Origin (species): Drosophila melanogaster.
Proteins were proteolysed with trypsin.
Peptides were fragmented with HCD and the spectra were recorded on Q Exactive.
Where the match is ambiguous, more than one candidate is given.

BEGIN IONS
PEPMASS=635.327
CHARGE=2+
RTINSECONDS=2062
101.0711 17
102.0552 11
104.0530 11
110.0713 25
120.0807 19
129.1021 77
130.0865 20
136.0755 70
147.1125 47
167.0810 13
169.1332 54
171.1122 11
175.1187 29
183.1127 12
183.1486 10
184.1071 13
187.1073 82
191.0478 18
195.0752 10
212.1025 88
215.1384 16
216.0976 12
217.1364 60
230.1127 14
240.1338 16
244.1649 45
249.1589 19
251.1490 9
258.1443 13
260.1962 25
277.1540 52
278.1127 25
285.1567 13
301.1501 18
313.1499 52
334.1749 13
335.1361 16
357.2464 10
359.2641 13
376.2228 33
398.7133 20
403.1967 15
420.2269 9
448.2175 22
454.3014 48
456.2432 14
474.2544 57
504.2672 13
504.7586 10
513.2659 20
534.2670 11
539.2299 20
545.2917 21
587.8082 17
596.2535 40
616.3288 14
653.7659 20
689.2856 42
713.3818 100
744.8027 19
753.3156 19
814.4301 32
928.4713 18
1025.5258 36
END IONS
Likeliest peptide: IMPNTPAAPTEK (99%)
PTMs: none | Chemical formula: C55H92N14O18S | Calculated monoisotopic mass: 1268.6435 Da | Bond coverage: 8 of 11 | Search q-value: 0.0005
Ions assigned: {"immonium E": 102.0552, "immonium M": 104.0530, "y1-H2O+": 129.1021, "y1-NH3+": 130.0865, "y1+": 147.1125, "a2+": 217.1364, "internal-PAA": 240.1338, "y2-H2O+": 258.1443, "internal-PNT": 313.1499, "y8-H2O++": 398.7133, "y4-H2O+": 456.2432, "y4+": 474.2544, "y10++": 513.2659, "y5+": 545.2917, "y6+": 616.3288, "y7+": 713.3818, "y8+": 814.4301, "y9+": 928.4713, "y10+": 1025.5258}